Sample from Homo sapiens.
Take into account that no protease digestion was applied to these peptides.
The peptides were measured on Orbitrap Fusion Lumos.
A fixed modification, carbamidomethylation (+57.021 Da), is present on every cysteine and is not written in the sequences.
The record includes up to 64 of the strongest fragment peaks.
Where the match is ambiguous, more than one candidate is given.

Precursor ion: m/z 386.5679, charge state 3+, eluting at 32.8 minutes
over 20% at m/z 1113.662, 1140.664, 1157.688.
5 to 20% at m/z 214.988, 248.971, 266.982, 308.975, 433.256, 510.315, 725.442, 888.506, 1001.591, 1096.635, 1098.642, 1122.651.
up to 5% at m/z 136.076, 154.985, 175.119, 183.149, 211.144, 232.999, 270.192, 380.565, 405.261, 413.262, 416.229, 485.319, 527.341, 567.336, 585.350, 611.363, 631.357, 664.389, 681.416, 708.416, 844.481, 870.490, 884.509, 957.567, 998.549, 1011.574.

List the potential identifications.
RLYPTPRVR (99%)

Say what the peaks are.
imm Y = 136.076, y1 = 175.119, b2 = 270.192, precursor-H2O^3 = 380.565, a3 = 405.261, y3-NH3 = 413.262, b3-NH3 = 416.229, b3 = 433.256, y4-NH3 = 510.315, y4 = 527.341, y5-NH3 = 611.363, b5 = 631.357, y6-NH3 = 708.416, y6 = 725.442, y7-H2O = 870.490, b7 = 884.509, y7 = 888.506, y8 = 1001.591, precursor = 1157.688